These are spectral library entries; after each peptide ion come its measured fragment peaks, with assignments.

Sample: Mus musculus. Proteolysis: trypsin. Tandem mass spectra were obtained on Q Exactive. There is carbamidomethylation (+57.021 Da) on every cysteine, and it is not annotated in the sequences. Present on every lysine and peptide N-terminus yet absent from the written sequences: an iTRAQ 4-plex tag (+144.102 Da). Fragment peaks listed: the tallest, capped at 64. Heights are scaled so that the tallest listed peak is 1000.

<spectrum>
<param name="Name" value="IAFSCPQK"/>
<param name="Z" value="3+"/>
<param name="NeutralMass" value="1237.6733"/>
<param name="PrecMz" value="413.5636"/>
<mz>104.053 110.071 112.087 120.081 133.043 136.076 142.098 145.108 145.114 158.093 163.118 175.119 203.122 217.137 226.118 228.182 230.198 231.116 245.133 246.193 249.160 257.161 258.193 258.667 270.092 273.168 274.187 277.154 280.178 289.211 291.215 301.199 308.173 317.157 329.231 357.262 362.251 383.214 386.252 386.288 388.202 399.210 401.265 402.246 404.299 405.227 408.195 416.227 419.273 421.257 438.283 448.304 454.251 475.336 476.299 481.289 516.326 518.312 524.300 545.321 549.316 552.296 563.335 681.376</mz>
<intensity>95 270 53 403 278 427 56 697 69 169 63 685 117 46 69 111 174 97 55 85 216 197 364 104 49 109 84 281 101 49 981 136 205 129 265 61 46 47 73 117 191 44 148 531 93 127 84 92 187 279 81 198 75 48 278 83 313 324 51 196 47 128 49 1000</intensity>
<assignment>"" "" "" "immonium F" "immonium C(cam)" "" "" "cleaved tag" "" "" "" "" "" "" "" "" "a1" "" "" "" "" "" "b1" "y3^2" "" "" "y1-NH3" "" "" "" "y1" "" "" "" "b2" "" "" "" "" "" "" "" "y2-H2O" "y2-NH3" "" "" "" "" "y2" "" "" "a3" "" "" "b3" "" "y3" "" "" "b4-H2O" "" "" "b4" ""</assignment>
</spectrum>
ID confidence: 0.99

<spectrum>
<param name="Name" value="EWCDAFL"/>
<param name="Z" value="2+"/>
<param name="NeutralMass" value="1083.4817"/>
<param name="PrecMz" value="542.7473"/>
<mz>102.055 104.053 110.071 120.081 130.065 132.102 136.076 145.109 159.092 175.119 185.056 187.071 191.118 202.130 215.139 233.165 246.157 261.090 267.119 273.168 274.152 279.170 287.220 291.215 296.637 302.171 315.215 388.195 400.195 404.299 405.261 429.258 459.230 460.231 462.144 462.284 477.257 504.330 529.253 530.265 535.340 545.326 577.310 578.313 592.268 606.379 620.263 634.332 635.335 637.289 644.280 645.296 717.280 734.289 735.289 758.381 778.331 782.400 805.326 806.327 851.426 889.425 925.402 953.395</mz>
<intensity>25 42 22 868 22 152 44 67 22 25 18 16 18 16 25 19 50 19 23 22 164 116 19 146 52 16 39 33 20 104 16 43 19 126 23 37 16 45 95 23 42 15 37 38 47 34 81 32 40 27 55 164 27 47 1000 79 35 20 16 305 40 16 16 16</intensity>
<assignment>"immonium E" "" "" "immonium F" "" "y1" "" "cleaved tag" "immonium W" "" "" "int DA" "" "" "" "" "a1" "" "" "" "b1" "y2" "" "" "" "" "" "" "" "" "" "" "" "b2" "int WCD" "" "" "" "" "" "" "" "" "" "a3" "" "b3" "" "" "" "" "" "b4-H2O" "" "b4" "" "a5" "" "" "b5" "" "" "a6" "b6"</assignment>
</spectrum>
ID confidence: 0.99

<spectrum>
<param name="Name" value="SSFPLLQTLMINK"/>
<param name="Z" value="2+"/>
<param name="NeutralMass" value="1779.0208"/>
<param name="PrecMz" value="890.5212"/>
<mz>101.071 102.286 104.053 110.071 112.271 113.971 120.081 130.228 136.075 145.109 159.091 175.119 183.149 191.762 211.144 212.102 227.102 228.183 229.081 232.141 255.753 258.194 271.176 272.172 274.152 288.202 291.184 291.214 299.122 301.161 301.198 303.171 319.173 324.226 326.171 372.235 373.219 388.231 389.415 405.257 408.234 414.319 438.247 438.431 442.238 448.231 458.311 466.241 518.343 553.334 613.795 649.382 676.378 743.478 754.878 762.465 763.150 801.409 863.512 961.824 1104.656 1193.578 1294.699 1586.224</mz>
<intensity>120 85 110 200 90 95 386 133 254 931 253 668 409 125 733 169 260 206 160 238 162 235 133 248 233 739 170 1000 143 200 238 147 305 193 143 286 263 236 164 625 164 160 734 139 151 236 188 899 278 143 173 389 569 252 207 167 154 213 200 157 232 179 335 165</intensity>
<assignment>"immonium Q" "" "immonium M" "" "" "" "immonium F" "" "" "cleaved tag" "" "" "" "" "" "" "" "" "" "b1" "" "" "" "" "" "" "" "y1" "" "b2-H2O" "" "" "b2" "int PLL" "" "" "" "y2-NH3" "" "y2" "" "" "a3" "" "" "b3-H2O" "" "b3" "y3" "int PLLQT" "" "y4" "b5" "" "" "y5" "" "" "y6" "" "y8" "" "" ""</assignment>
</spectrum>
ID confidence: 0.99

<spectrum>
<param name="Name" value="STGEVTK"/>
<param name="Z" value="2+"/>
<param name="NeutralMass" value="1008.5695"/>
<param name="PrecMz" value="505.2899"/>
<mz>110.071 144.106 145.108 149.045 158.092 163.118 175.119 204.145 218.162 228.183 232.141 246.157 274.152 276.150 281.051 283.047 288.119 291.215 317.085 329.161 335.096 348.237 362.252 363.091 374.252 375.151 388.267 390.192 392.263 402.247 404.199 410.199 419.205 420.258 434.210 445.289 472.759 477.134 483.278 491.261 491.331 496.217 496.290 519.253 521.304 532.322 550.334 590.327 608.338 618.322 620.373 629.337 646.364 669.305 671.367 677.396 764.427 778.444 799.406 800.409 821.447 847.469 864.488 865.476</mz>
<intensity>359 52 474 63 47 124 203 118 68 115 218 102 66 49 47 49 52 1000 84 50 475 53 67 400 93 56 266 46 535 133 241 82 211 59 100 192 262 131 66 80 254 57 103 327 54 188 68 66 154 104 65 101 75 52 88 228 108 241 56 200 75 133 85 937</intensity>
<assignment>"" "" "cleaved tag" "" "" "" "" "a1" "" "" "b1" "" "" "" "" "" "int TGE" "y1" "" "" "" "" "" "" "y2-H2O" "" "" "" "y2" "" "" "" "" "" "" "" "" "" "" "a4" "y3" "" "parent-H2O^2" "b4" "" "" "" "a5" "" "b5" "y4" "" "" "" "" "y5" "" "y6" "" "" "" "" "" ""</assignment>
</spectrum>
ID confidence: 0.99